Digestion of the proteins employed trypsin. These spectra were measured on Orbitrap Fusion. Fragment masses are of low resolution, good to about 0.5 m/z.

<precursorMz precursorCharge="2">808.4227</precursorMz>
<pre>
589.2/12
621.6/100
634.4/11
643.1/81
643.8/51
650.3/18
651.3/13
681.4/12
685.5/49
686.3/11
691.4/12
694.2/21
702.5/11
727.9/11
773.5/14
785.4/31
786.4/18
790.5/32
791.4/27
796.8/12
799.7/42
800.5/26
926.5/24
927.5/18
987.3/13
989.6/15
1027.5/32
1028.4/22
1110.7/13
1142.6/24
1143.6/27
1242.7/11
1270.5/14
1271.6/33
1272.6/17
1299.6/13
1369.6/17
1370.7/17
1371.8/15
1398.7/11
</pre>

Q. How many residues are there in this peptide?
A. Number of residues: 14.

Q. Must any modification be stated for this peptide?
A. No.

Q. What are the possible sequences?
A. VFVQDTIYDAFVAK, 99%

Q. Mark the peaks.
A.
589.2 → b5
650.3 → y6
685.5 → y12^2
785.4 → b7-H2O
799.7 → precursor-H2O^2
926.5 → y8
927.5 → y8 M+1
1027.5 → y9
1028.4 → y9 M+1
1142.6 → y10
1270.5 → y11
1299.6 → b11
1369.6 → y12
1370.7 → y12 M+1
1398.7 → b12

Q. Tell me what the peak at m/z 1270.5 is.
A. The annotation at m/z 1270.5 is y11, which stands for the last 11 residues (QDTIYDAFVAK), charge 1+.